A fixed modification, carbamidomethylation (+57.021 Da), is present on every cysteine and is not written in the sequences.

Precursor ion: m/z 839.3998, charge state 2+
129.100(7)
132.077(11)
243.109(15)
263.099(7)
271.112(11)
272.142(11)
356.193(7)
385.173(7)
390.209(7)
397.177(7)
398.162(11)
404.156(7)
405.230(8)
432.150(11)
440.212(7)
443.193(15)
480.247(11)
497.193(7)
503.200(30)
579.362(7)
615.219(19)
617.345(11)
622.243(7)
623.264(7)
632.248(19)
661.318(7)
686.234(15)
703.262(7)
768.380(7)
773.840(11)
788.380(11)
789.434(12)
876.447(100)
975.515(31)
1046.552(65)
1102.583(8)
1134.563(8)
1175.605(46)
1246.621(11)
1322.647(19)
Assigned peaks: y8+ at 876.45, y10+ at 1046.55, y11+ at 1175.61, y9+ at 975.52, b4+ at 503.20, b5-NH3+ at 615.22, b6-NH3+ at 686.23, QN internal at 243.11, y7+ at 789.43, b3+ at 432.15, y5+ at 617.35, y12+ at 1246.62, y3+ at 390.21, a3+ at 404.16, b6+ at 703.26
Proposed peptides: {"[+42.0106]-M[+15.9949]QNAEAVSATINTNR": 0.99}
Chemical formula: C66H112N22O27S
Error: +3.7 ppm
Explained intensity: 62%
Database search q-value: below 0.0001
Precursor neutral mass: 1676.785 Da

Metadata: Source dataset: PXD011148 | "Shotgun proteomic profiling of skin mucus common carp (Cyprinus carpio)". Organism of origin: Cyprinus carpio. The sample: material: skin mucus; treatment: Ichthyophthirius multifiliis exposure by cohabitation; time: 9 days post-exposure; group: exposed 9 days. Proteins were subjected to digestion with trypsin. Instrument used: TripleTOF 5600.